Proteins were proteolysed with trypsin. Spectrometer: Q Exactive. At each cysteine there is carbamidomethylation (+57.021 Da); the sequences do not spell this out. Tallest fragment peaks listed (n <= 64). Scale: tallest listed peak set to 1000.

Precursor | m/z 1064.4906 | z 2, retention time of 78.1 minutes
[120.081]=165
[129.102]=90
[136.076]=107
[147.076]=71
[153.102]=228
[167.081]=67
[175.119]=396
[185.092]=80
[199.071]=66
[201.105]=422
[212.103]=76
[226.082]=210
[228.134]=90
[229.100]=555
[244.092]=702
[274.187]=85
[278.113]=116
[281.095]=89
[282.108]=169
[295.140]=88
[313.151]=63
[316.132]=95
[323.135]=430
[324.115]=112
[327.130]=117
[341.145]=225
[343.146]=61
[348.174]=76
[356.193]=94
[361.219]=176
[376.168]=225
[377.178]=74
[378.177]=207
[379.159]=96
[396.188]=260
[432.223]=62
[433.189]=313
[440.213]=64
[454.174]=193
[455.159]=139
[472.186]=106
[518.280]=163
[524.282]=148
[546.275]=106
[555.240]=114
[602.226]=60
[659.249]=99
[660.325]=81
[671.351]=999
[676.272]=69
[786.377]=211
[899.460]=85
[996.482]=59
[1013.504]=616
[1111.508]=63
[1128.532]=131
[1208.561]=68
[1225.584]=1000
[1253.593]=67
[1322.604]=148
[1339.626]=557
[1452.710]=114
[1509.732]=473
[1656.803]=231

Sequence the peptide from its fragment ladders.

From precursor m/z 1064.4906 and charge 2+, the neutral mass comes to 2126.967 Da.

y ions read from the C-terminal end; the starting point is water plus a proton (19.018):
y1 175.119: +156.101 = R
y2 274.187: +99.068 = V
y3 361.219: +87.032 = S
y4 524.282: +163.063 = Y
y5 671.351: +147.069 = F
y6 786.377: +115.026 = D
y7 899.460: +113.083 = L/I
y8 1013.504: +114.044 = N
y9 1128.532: +115.028 = D
y10 1225.584: +97.052 = P
y11 1339.626: +114.042 = N
y12 1452.710: +113.084 = L/I
y13 1509.732: +57.022 = G
y14 1656.803: +147.071 = F
The whole peptide (MH+) lies 471.17 above the last y ion, matching an unread stretch

b series from the N-terminal end, starting value H+ (1.007):
b2 244.092: +243.085 = maybe D + Q, or E + N, or G + W; order not shown
b3 341.145: +97.053 = P
b4 472.186: +131.041 = M
b6 676.272: +204.086 = maybe F + G; order not shown

Putting the steps together: {243.085}PMFGLNPDNLDFYSVR. This is not a full sequence. L is written for L/I.

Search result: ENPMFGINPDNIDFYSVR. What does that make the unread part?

Gap 243.085 -> EN (243.086)
Peptide mass: 2126.973 Da (calculated).

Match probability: 99%
Assignments: y1 175.119, y2 274.187, y3 361.219, y4 524.282, y5 671.351, y6 786.377, y7 899.460, y8 1013.504, y9 1128.532, y10 1225.584, y11 1339.626, y12 1452.710, y13 1509.732, y14 1656.803, b2 244.092, b3 341.145, b4 472.186, b6 676.272, y8-NH3 996.482, y9-NH3 1111.508, y10-NH3 1208.561, y11-NH3 1322.604, b2-H2O 226.082, b3-H2O 323.135, b3-NH3 324.115, b4-H2O 454.174, b4-NH3 455.159, b5-NH3 602.226, b6-NH3 659.249, a3 313.151, int. PM-CO 201.105, int. NP 212.103, int. IN 228.134, int. PM 229.100, int. NPD 327.130, int. PMF 376.168, int. FGIN 432.223, int. PMFG 433.189, int. INPD 440.213, int. PMFGI 546.275, int. PDNID 555.240, immonium F 120.081, immonium Y 136.076